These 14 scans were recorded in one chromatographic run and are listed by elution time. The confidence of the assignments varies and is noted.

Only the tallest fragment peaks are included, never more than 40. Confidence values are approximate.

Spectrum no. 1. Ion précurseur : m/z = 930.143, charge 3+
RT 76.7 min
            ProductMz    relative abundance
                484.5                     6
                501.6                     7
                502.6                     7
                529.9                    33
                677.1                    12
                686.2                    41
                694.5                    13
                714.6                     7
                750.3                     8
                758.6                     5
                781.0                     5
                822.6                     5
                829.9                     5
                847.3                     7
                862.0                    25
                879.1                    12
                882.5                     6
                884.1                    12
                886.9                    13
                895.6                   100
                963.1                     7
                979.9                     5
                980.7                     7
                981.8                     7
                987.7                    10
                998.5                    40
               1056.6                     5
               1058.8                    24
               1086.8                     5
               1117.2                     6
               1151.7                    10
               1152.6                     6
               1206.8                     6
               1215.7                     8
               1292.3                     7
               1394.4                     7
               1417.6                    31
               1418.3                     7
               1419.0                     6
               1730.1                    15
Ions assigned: 694.5 [y(7)+] | 1058.8 [y(11)+] | 529.9 [y(11)++] | 686.2 [y(15)++] | 750.3 [y(16)++ +Q] | 847.3 [y(18)++ +PP] | 895.6 [y(19)++ +P] | 1151.7 [y(23)++] | 1215.7 [y(24)++ +Q] | 998.5 [b(9)+] | 1417.6 [b(13)+] | 1730.1 [b(17)+] | 677.1 [y(15)-H2O++] | 1206.8 [y(24)-H2O++] | 886.9 [y(19)-H2O++ or y(19)-NH3++]
Candidate: GATQQQQQQPPPQPGASPPAVPQAPGPK selected as M+1 (85%)

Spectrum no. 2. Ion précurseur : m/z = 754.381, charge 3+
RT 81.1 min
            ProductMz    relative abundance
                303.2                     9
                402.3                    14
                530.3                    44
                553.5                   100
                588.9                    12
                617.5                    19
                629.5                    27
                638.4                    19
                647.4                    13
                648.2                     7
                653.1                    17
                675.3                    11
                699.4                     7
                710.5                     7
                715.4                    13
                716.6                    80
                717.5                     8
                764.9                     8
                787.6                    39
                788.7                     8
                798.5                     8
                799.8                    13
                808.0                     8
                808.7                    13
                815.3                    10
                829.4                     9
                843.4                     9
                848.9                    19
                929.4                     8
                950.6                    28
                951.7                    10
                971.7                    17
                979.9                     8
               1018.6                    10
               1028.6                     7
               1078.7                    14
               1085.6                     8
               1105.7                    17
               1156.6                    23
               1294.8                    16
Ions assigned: 303.2 [y(2)+ +QR] | 402.3 [y(3)+ +V] | 530.3 [y(4)+ +Q] | 629.5 [y(5)+ +V] | 716.6 [y(6)+ +S] | 787.6 [y(7)+ +A] | 950.6 [y(8)+ +Y] | 1018.6 [y(18)++] | 699.4 [y(6)-NH3+] | 647.4 [b(12)-H2O++] | 808.0 [b(15)-H2O++] | 717.5 [y(6)+ isotope] | 788.7 [y(7)+ isotope] | 951.7 [y(8)+ isotope]
Candidate: QPAPKPEPSYSEYASVQVQR (30%) / GYP(+15.99)GNAGPVGAAGAP(+15.99)GPQGPVGPVGK (30%) / GYP(+15.99)GNAGPVGAAGAPGP(+15.99)QGPVGPVGK (5%)

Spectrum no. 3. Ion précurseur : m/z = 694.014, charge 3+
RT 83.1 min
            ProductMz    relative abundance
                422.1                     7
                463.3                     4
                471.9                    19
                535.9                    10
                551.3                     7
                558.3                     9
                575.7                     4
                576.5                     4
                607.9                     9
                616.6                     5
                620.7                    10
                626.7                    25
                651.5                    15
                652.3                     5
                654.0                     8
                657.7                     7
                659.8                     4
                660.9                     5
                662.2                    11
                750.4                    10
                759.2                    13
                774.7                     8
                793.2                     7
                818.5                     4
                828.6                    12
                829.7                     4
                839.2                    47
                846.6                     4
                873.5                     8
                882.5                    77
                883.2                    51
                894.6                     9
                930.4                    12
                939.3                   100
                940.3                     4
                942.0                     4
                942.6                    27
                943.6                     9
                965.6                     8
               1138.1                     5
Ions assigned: 774.7 [y(6)+] | 942.6 [y(8)+ +PA] | 471.9 [y(8)++] | 535.9 [y(9)++ +K] | 607.9 [y(11)++ +GS] | 651.5 [y(12)++ +S] | 759.2 [y(14)++ +Q(+0.98)S] | 839.2 [y(15)++ +C(+57.02)] | 882.5 [y(16)++ +S] | 939.3 [y(17)++ +L] | 626.7 [y(17)+++] | 654.0 [b(13)++] | 558.3 [y(4)-NH3+] | 750.4 [y(14)-H2O++] | 930.4 [y(17)-H2O++] | 943.6 [y(8)+ isotope]
Candidate: TTLSC(+57.02)Q(+0.98)SSGSKPAAQLTWR (50%) / TTLSC(+57.02)QSSGSKPAAQLTWR selected as M+1 (45%)
Deamidation and a 13C precursor both add about 1 Da.

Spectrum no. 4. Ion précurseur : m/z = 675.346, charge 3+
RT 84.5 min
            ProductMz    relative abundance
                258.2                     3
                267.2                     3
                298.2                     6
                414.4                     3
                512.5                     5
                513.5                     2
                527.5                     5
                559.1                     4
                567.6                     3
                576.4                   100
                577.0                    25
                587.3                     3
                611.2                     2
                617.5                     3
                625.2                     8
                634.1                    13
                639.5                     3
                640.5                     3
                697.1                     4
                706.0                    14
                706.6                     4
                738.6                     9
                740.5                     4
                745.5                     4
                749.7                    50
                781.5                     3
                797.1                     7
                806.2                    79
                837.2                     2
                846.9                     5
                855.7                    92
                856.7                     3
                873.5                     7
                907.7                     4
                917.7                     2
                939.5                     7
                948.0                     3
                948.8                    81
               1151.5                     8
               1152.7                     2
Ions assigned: 512.5 [y(4)+] | 738.6 [y(6)+ +PE] | 1151.5 [y(10)+] | 576.4 [y(10)++] | 634.1 [y(11)++ +N(+0.98)] | 706.0 [y(13)++ +GS] | 749.7 [y(14)++ +S] | 806.2 [y(15)++ +L] | 855.7 [y(16)++ +V] | 948.8 [y(17)++ +W] | 414.4 [b(3)+ +KWV] | 527.5 [b(4)+ +L] | 873.5 [b(8)+] | 697.1 [y(13)-H2O++] | 797.1 [y(15)-H2O++] | 625.2 [y(11)-H2O++ or y(11)-NH3++]
Candidate: KWVLSGSN(+0.98)GVTRPEYSSR (90%)

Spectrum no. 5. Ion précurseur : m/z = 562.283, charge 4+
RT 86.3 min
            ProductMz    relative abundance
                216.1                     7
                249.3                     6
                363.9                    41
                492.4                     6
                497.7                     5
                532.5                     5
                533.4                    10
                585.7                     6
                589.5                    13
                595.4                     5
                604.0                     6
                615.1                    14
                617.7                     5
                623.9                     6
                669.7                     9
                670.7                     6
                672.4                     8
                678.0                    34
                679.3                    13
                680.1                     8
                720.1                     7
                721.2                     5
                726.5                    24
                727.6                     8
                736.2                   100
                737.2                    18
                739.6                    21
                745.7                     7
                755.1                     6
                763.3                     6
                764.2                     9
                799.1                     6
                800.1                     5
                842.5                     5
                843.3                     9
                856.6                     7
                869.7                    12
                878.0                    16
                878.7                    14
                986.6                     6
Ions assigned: 532.5 [y(4)+] | 589.5 [y(5)+ +G] | 726.5 [y(6)+ +H] | 363.9 [y(6)++] | 604.0 [y(10)++] | 669.7 [y(11)++ +M] | 720.1 [y(12)++ +T] | 799.1 [y(14)++ +AS] | 842.5 [y(15)++ +S] | 878.0 [y(16)++ +A] | 678.0 [y(18)+++ +YL] | 216.1 [b(2)+ +SK] | 492.4 [b(4)+ +YL] | 727.6 [y(6)+ isotope]
Candidate: SKYLASASTMDHAR(+0.98)HGFLPR (90%)

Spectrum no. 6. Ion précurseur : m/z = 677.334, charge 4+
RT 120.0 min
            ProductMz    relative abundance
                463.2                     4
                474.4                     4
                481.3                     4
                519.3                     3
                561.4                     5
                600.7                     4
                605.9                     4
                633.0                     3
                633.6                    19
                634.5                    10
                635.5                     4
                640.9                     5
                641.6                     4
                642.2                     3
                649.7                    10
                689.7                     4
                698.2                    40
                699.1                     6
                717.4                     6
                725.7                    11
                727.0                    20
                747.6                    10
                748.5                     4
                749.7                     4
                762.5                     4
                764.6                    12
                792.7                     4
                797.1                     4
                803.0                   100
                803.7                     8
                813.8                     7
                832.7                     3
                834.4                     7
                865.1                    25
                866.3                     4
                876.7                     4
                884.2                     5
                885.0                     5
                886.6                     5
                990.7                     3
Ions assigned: nothing assigned
Candidate: unknown

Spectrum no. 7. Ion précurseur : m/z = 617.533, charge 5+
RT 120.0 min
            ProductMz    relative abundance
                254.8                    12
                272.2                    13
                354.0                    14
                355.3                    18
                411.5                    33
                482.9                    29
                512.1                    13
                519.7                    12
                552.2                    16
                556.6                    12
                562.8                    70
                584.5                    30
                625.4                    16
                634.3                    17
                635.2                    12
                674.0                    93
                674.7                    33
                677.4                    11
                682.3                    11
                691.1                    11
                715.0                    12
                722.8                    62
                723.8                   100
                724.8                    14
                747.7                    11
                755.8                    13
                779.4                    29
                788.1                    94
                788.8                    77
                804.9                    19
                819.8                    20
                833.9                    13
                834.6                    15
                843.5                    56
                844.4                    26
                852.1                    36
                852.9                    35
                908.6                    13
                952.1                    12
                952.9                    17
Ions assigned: 584.5 [y(5)+] | 674.0 [y(11)++] | 788.1 [y(13)++ +EV] | 852.1 [y(14)++ +Q] | 908.6 [y(15)++ +L] | 952.1 [y(16)++ +S] | 512.1 [b(5)+] | 634.3 [b(12)++] | 691.1 [b(13)++ +L] | 819.8 [b(15)++ +QE] | 833.9 [b(22)+++]
Candidate: PVDLSKWSGPLSLQEVDERPQHPLQVK selected as M+1 (85%)

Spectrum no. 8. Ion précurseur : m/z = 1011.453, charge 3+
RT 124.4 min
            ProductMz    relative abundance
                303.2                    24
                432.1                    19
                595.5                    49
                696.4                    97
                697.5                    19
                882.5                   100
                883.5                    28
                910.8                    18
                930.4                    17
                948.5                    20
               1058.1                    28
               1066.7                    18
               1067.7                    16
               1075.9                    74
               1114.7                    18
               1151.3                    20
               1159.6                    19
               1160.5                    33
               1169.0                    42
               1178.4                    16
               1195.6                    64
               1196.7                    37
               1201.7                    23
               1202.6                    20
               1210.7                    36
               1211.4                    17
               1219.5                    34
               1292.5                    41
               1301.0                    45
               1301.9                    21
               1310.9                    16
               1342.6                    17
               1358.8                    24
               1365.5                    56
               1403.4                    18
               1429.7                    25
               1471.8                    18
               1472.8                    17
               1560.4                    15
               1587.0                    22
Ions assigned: 303.2 [y(2)+ +QR] | 595.5 [y(4)+ +YE] | 696.4 [y(5)+ +T] | 882.5 [y(6)+ +W] | 1195.6 [y(9)+ +GQQ] | 1358.8 [y(10)+ +Y] | 1403.4 [y(22)++] | 1075.9 [b(18)++] | 1169.0 [b(19)++ +W] | 1219.5 [b(20)++ +T] | 1301.0 [b(21)++ +Y] | 1365.5 [b(22)++ +E] | 1429.7 [b(23)++ +Q] | 1210.7 [b(20)-H2O++] | 697.5 [y(5)+ isotope] | 883.5 [y(6)+ isotope] | 1196.7 [y(9)+ isotope]
Candidate: LNWDDR(+0.98)TVNDLEDSYGQQWTYEQR (35%) / LNWDDRTVN(+0.98)DLEDSYGQQWTYEQR (20%) / LNWDDRTVNDLEDSYGQ(+0.98)QWTYEQR (10%) / LNWDDRTVNDLEDSYGQQ(+0.98)WTYEQR (10%)
Same sequence; the site is what is uncertain.

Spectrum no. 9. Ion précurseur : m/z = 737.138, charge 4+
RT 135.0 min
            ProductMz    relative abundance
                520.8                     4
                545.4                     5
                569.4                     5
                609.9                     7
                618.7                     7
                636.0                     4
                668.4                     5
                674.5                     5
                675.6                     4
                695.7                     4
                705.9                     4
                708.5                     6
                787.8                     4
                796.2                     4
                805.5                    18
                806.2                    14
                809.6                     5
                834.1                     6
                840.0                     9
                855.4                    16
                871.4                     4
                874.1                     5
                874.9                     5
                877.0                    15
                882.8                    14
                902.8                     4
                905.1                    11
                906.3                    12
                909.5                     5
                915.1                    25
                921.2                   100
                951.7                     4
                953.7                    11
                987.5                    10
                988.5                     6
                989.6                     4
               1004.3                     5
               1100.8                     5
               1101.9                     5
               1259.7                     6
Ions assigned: 805.5 [y(14)++] | 840.0 [y(22)+++] | 882.8 [y(23)+++ +Q] | 921.2 [y(24)+++ +D] | 520.8 [b(9)++] | 668.4 [b(12)++ +PVV] | 915.1 [y(24)-H2O+++]
Candidate: ALDQNMEHTPVVFEDVTLHQAVILPK selected as M+1 (75%) / ALDQNMEHTPVVFEDVTLHQ(+0.98)AVILPK (15%)
Deamidation and a 13C precursor both add about 1 Da.

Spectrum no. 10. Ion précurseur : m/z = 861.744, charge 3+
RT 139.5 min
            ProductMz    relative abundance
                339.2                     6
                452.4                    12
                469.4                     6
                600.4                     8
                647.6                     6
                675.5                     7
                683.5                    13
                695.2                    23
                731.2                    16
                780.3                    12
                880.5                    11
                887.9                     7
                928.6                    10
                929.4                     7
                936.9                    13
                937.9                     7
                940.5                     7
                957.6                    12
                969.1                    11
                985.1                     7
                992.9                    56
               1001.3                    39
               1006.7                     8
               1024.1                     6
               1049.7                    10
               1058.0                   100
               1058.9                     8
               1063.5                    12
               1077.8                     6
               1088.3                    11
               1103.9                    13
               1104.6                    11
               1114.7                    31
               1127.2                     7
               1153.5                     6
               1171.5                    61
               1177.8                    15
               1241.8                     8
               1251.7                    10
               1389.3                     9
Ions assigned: 683.5 [y(5)+] | 695.2 [y(10)++] | 880.5 [y(14)++] | 1001.3 [y(16)++ +QN] | 1058.0 [y(17)++ +I] | 1114.7 [y(18)++ +I] | 1171.5 [y(19)++ +N] | 469.4 [b(4)+] | 940.5 [y(7)-H2O+] | 928.6 [y(15)-H2O++] | 339.2 [b(3)-NH3+] | 452.4 [b(4)-NH3+] | 1006.7 [b(9)-H2O+] | 780.3 [y(12)++ or y(6)-H2O+] | 992.9 [y(16)-H2O++ or y(16)-NH3++] | 1088.3 [b(18)-H2O++ or y(8)-NH3+]
Candidate: QLNIIQNAEAVHFFC(+57.02)N(+0.98)YEESR (40%) / QLNIIQ(+0.98)NAEAVHFFC(+57.02)NYEESR (20%)
Same sequence; the site is what is uncertain.

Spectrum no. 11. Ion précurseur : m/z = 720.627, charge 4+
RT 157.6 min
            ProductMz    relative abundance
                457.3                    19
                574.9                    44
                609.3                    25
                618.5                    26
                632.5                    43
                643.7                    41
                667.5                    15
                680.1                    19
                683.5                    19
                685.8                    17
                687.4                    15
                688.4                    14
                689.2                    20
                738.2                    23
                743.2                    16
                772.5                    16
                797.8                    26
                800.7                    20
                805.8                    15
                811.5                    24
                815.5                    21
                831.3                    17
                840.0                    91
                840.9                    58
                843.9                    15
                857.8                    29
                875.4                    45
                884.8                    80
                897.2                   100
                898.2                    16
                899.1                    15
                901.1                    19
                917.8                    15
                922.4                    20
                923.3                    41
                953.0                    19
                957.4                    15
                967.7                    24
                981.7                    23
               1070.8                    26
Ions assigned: 738.2 [y(12)++] | 811.5 [y(13)++ +F] | 840.0 [y(14)++ +G] | 953.0 [y(16)++ +LL] | 981.7 [y(17)++ +G] | 884.8 [y(23)+++] | 923.3 [b(17)++] | 957.4 [b(9)-NH3+]
Candidate: QVGNKTEC(+57.02)GLLGFVLDLKQDYEPVR selected as M+1 (80%) / QVGN(+0.98)KTEC(+57.02)GLLGFVLDLKQDYEPVR (5%)
Deamidation and a 13C precursor both add about 1 Da.

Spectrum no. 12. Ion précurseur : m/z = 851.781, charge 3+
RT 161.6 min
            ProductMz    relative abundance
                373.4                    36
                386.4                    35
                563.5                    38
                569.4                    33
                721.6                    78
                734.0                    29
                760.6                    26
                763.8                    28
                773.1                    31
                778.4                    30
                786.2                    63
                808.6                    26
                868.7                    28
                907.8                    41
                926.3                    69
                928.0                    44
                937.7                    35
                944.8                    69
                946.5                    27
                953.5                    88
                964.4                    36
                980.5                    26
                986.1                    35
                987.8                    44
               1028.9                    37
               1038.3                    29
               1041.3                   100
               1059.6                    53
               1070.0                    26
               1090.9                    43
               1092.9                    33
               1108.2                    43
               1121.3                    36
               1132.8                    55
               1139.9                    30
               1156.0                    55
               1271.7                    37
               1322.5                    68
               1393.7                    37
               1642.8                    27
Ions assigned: nothing assigned
Candidate: none found

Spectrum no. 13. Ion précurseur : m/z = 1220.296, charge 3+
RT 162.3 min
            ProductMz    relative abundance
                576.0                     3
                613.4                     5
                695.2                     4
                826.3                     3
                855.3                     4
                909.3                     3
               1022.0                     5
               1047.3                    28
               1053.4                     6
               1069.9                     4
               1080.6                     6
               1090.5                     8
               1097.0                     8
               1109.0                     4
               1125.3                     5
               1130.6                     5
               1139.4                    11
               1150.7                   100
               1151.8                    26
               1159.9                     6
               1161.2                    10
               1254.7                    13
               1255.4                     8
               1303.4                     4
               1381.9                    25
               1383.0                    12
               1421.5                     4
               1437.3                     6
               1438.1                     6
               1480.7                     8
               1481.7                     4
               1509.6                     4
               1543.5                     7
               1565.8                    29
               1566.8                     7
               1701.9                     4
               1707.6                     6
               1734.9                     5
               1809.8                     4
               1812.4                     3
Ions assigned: 855.3 [y(7)+] | 1053.4 [y(9)+ +PT] | 1150.7 [y(10)+ +P] | 576.0 [y(10)++] | 1381.9 [y(12)+ +C(+57.02)A] | 1480.7 [y(13)+ +V] | 1809.8 [y(16)+ +TEV] | 1047.3 [y(19)++ +PAD] | 1097.0 [y(20)++ +V] | 1509.6 [y(28)++] | 1565.8 [y(29)++ +L] | 1734.9 [b(17)+] | 1090.5 [b(21)++] | 1139.4 [b(22)++ +V] | 1255.4 [b(24)++ +C(+57.02)A] | 1438.1 [b(28)++] | 1707.6 [b(32)++] | 1130.6 [b(22)-H2O++] | 1151.8 [y(10)+ isotope] | 1383.0 [y(12)+ isotope] | 1481.7 [y(13)+ isotope]
Candidate: N(+0.98)NLGELINTLNAAKVPADTEVVC(+57.02)APPTAYIDFAR (25%) / NNLGELINTLNAAKVPADTEVVC(+57.02)APPTAYIDFAR selected as M+1 (25%) / NN(+0.98)LGELINTLNAAKVPADTEVVC(+57.02)APPTAYIDFAR (20%)

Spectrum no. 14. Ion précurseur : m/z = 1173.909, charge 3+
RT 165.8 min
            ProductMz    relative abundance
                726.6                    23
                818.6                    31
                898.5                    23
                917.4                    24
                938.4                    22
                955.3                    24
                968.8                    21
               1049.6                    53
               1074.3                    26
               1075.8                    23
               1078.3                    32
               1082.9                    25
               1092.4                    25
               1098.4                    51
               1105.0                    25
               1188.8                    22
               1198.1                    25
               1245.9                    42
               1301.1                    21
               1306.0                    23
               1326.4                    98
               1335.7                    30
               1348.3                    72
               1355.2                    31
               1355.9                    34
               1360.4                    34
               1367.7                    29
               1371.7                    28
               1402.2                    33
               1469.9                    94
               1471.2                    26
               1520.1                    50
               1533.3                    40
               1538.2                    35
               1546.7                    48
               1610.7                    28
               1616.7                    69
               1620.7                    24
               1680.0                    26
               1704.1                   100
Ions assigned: 1355.9 [y(13)+] | 1469.9 [y(15)+ +GG] | 1704.1 [y(17)+ +SF] | 1402.2 [y(27)++] | 1546.7 [y(29)++ +Q(+0.98)C(+57.02)] | 818.6 [b(7)+] | 1680.0 [b(15)+] | 1074.3 [b(20)-H2O++]
Candidate: KLADQ(+0.98)C(+57.02)TGLQGFLVFHSFGGGTGSGFTSLLMER (45%) / KLADQC(+57.02)TGLQGFLVFHSFGGGTGSGFTSLLMER selected as M+1 (35%) / KLADQC(+57.02)TGLQ(+0.98)GFLVFHSFGGGTGSGFTSLLMER (5%)

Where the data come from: Organism: Bos taurus. Conditions of this sample: material: brain cortex; health: healthy; treatment: adult (7-12 years). For digestion, trypsin was used. Acquisition details: instrument LTQ Orbitrap, fragmentation CID. Fragment tolerance: 0.5 m/z.